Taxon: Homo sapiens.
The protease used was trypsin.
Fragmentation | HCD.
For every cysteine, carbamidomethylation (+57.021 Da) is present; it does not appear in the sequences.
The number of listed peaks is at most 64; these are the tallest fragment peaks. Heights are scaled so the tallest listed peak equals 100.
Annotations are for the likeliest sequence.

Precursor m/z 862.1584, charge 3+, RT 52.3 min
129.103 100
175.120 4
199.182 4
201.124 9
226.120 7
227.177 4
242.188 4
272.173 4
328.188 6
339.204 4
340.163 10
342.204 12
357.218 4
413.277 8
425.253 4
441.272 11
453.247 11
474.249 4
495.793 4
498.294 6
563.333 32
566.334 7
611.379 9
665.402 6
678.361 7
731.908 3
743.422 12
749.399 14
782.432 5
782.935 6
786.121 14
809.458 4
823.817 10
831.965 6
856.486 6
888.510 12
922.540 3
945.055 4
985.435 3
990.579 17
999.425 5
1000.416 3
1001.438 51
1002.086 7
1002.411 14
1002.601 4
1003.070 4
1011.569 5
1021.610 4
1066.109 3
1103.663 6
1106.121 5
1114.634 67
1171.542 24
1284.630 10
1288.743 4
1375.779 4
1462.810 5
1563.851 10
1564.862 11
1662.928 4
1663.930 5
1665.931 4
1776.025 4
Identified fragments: [(1114.63, "y21²⁺"), (563.33, "y5"), (990.58, "y9"), (786.12, "y22³⁺"), (749.40, "y7"), (743.42, "y21³⁺"), (888.51, "y17²⁺"), (453.25, "int PQNI"), (1564.86, "y15+i"), (1563.85, "y15"), (340.16, "int PQN"), (823.82, "y23³⁺"), (201.12, "a2"), (226.12, "int PQ"), (678.36, "y6"), (566.33, "int PQNIL"), (782.94, "y15²⁺+i"), (665.40, "int PQNILV"), (831.97, "y16²⁺"), (1103.66, "y10"), (856.49, "p-NH3³⁺"), (782.43, "y15²⁺"), (1106.12, "y21-NH3²⁺"), (1663.93, "y16+i"), (1011.57, "b19²⁺"), (1462.81, "y14"), (339.20, "b3-H2O"), (1662.93, "y16"), (242.19, "int LK"), (495.79, "y9²⁺"), (809.46, "b7"), (227.18, "int IL"), (175.12, "y1"), (1375.78, "y13"), (945.06, "y18²⁺"), (1288.74, "y12"), (1021.61, "b9"), (199.18, "int IL-CO"), (357.22, "b3"), (1776.03, "y17"), (922.54, "b8"), (731.91, "y14²⁺"), (1066.11, "y20²⁺")]
Proposed peptide: DLKPQNILVTSSGQIKLADFGLAR (99%)
Calculated mass: 2583.4384 Da
Error: +5.8 ppm
Explained intensity: 56%
Backbone bonds with an ion: 17 of 23
Protein match: Cyclin-dependent kinase 6 (CDK6, Q00534)
Protein positions: 145-168
Order not fixed by the main ion series: Q5-N6, G13-Q14, K16-L17, F20-A23